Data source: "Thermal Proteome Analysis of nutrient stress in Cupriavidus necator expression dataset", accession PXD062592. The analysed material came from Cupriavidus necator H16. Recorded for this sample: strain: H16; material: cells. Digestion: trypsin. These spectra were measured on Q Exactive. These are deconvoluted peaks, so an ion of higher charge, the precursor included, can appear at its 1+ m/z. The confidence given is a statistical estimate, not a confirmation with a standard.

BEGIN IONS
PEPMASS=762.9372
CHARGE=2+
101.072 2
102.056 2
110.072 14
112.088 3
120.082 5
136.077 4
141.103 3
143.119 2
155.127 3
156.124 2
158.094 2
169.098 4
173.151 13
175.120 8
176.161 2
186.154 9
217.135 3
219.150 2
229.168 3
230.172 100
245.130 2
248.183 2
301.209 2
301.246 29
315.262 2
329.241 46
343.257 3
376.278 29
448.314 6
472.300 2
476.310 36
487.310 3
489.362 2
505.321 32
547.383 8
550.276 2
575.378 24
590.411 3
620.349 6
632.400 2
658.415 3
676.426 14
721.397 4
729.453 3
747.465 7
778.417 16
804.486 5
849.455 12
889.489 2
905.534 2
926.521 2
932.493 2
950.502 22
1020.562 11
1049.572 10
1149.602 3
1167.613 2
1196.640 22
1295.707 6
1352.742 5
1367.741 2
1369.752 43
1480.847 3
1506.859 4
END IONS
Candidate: (tmt)-VFVTAGTDEK(tmt)
Confidence in the match: near certain, 99%
Mods: a TMT 6/10/11-plex tag on the N-terminus and a TMT 6/10/11-plex tag on K10; Molecular formula: C63[13C]8H115N13[15N]2O21; Calculated monoisotopic mass: 1523.8601 Da; Error: -0.2 ppm; Explained intensity: 73%; Backbone bonds with an ion: 9 of 9; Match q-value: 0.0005; Source protein: NAD(P)H-quinone oxidoreductase (H16_A1046, Q0KCT3); Position in protein: 176-185; Taxon: Cupriavidus necator
Assigned peaks: 102.056 is imm(E), 120.082 is imm(F), 230.172 is tag ion, 301.246 is a1, 329.241 is b1, 376.278 is y1, 448.314 is a2, 476.310 is b2, 487.310 is y2-H2O, 505.321 is y2, 547.383 is a3, 575.378 is b3, 620.349 is y3, 658.415 is b4-H2O, 676.426 is b4, 721.397 is y4, 729.453 is b5-H2O, 747.465 is b5, 778.417 is y5, 804.486 is b6, 849.455 is y6, 905.534 is b7, 932.493 is y7-H2O, 950.502 is y7, 1020.562 is b8, 1049.572 is y8, 1149.602 is b9, 1196.640 is y9